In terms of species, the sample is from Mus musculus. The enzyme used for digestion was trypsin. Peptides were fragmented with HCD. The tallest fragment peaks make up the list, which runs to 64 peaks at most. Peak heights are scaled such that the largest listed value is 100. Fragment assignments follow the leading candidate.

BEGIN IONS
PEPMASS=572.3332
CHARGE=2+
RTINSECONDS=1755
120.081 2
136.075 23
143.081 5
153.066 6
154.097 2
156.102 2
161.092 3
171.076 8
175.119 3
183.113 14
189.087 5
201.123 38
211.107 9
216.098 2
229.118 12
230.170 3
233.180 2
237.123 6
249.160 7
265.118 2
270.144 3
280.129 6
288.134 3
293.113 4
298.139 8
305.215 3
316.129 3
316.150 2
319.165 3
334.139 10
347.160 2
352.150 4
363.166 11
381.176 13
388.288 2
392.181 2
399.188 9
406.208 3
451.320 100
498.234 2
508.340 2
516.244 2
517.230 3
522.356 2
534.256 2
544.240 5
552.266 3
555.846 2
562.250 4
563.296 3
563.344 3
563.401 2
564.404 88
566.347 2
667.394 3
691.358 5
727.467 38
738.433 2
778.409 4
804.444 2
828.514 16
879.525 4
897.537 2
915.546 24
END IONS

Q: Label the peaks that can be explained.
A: y1 at 451.320; y2 at 564.404; a2 at 201.123; y3 at 727.467; y5 at 915.546; imm Y at 136.075; y4 at 828.514; b2 at 229.118; internal STY-H2O at 334.139; b2-H2O at 211.107; b4-H2O at 399.188; b3-H2O at 298.139; internal ST-H2O at 171.076; internal TY-CO at 237.123; internal ST at 189.087; internal STY at 352.150; b5-H2O at 562.250; whole tag at 305.215; internal ST-CO at 161.092; b3 at 316.150; internal TY at 265.118; y5-H2O at 897.537

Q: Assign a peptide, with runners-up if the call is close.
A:
#1 EVSTYIK[+304.2071]: confident